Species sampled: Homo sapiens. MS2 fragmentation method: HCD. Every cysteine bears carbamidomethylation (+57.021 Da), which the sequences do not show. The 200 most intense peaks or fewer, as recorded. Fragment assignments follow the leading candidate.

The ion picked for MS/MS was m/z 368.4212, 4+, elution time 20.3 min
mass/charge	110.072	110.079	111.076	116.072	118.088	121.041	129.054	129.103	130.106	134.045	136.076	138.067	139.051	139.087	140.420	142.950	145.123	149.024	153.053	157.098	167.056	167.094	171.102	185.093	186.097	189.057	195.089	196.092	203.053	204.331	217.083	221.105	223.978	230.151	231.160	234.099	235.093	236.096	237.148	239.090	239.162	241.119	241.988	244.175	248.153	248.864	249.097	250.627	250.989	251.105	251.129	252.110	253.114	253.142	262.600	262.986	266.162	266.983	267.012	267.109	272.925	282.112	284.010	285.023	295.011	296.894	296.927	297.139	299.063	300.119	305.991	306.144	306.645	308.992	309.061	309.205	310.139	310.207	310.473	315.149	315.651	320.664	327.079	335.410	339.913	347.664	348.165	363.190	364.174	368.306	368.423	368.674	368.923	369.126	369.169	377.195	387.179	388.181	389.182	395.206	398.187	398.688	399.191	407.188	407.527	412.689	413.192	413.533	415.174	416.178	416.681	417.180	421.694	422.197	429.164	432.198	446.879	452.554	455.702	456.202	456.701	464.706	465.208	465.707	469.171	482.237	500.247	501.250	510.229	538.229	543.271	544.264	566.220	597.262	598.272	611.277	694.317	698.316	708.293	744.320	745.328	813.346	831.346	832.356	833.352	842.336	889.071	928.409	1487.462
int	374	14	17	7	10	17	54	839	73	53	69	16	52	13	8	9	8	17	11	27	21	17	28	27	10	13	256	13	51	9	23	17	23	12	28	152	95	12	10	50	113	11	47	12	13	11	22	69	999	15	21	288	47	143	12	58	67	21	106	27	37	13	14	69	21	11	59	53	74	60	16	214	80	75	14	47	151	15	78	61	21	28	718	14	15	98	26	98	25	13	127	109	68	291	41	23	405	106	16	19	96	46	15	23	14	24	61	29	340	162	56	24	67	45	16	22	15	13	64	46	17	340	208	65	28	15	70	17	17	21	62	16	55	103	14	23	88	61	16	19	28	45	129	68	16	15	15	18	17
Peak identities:
ion	m/z
y1+	134.045
y2+	235.093
y3+	363.190
y4+	500.247
y4++	250.627
y5++	315.149
y6+	744.320
y7+	831.346
y8+	928.409
y8++	464.706
y8+++	310.139
y10+++	407.188
b2+	195.089
b3+	252.110
b4+	415.174
b5+	543.271
b6++	320.664
b8++	421.694
y2-H2O+	217.083
y4-H2O+	482.237
y5-H2O+	611.277
y5-H2O++	306.144
y7-H2O+	813.346
y8-H2O++	455.702
b3-H2O+	234.099
b8-H2O++	412.689
a2+	167.094
a4+	387.179
precursor++++	368.423
internal PSD-H2O	282.112
internal PSD	300.119
internal EHK-H2O	377.195
internal EHK	395.206
internal PSDE	429.164
internal SDEH	469.171
internal DEHK	510.229
internal PSDEH	566.220
internal PSDEHK	694.317
immonium H	110.072
immonium Y	136.076
immonium H isotope	111.076
b2+ isotope	196.092
y2+ isotope	236.096
y4++ isotope	251.129
b3+ isotope	253.114
y5-H2O++ isotope	306.645
y8+++ isotope	310.473
y5++ isotope	315.651
precursor++++ isotope	368.674
precursor++++ 2nd isotope	368.923
a4+ isotope	388.181
a4+ 2nd isotope	389.182
y10+++ isotope	407.527
b4+ isotope	416.178
b4+ 2nd isotope	417.180
b8++ isotope	422.197
y8-H2O++ isotope	456.202
y8-H2O++ 2nd isotope	456.701
y8++ isotope	465.208
y8++ 2nd isotope	465.707
y4+ isotope	501.250
y7+ isotope	832.356
y7+ 2nd isotope	833.352
Interpretation: HGGYKPSDEHKTD
Certainty: 99%
PTMs: none
Elemental formula: C62H91N19O23
Theoretical neutral mass: 1469.6535 Da
Intensity explained: 49%
Protein: Creatine kinase B-type (CKB, P12277)
Location: 97-109
Species: Homo sapiens
Stretches of unproven order: H1-G2